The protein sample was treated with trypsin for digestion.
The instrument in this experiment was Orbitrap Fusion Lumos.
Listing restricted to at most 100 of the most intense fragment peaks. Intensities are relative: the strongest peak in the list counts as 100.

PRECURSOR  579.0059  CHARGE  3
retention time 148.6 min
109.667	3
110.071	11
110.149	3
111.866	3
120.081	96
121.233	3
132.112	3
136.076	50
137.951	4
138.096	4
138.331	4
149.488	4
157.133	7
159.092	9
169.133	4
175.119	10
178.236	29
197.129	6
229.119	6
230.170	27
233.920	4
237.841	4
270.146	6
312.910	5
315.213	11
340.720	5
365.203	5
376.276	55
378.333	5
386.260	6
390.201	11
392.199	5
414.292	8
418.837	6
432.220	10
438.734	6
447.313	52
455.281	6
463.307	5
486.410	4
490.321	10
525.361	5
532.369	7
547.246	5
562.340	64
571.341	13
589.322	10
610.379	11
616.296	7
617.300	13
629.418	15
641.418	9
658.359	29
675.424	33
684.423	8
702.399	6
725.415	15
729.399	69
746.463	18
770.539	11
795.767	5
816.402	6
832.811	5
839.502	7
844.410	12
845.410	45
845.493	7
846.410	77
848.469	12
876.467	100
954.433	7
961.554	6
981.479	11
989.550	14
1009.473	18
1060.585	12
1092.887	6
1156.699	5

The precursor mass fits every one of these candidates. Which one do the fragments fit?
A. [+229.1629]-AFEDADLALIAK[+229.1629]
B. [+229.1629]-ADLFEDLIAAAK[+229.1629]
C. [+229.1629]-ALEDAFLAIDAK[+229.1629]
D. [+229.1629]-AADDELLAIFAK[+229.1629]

C
b and y ions matched to peaks: 2 for A, 2 for B, 11 for C and 3 for D.

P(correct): 99%
Fragment annotation:
876.47 → b6
120.08 → immonium F
729.40 → b5
562.34 → y3
376.28 → y1
447.31 → y2
675.42 → y4
658.36 → b4
230.17 → tag ion
746.46 → y5
989.55 → b7
848.47 → a6
1060.59 → b8
414.29 → b2
229.12 → int ID
961.55 → a7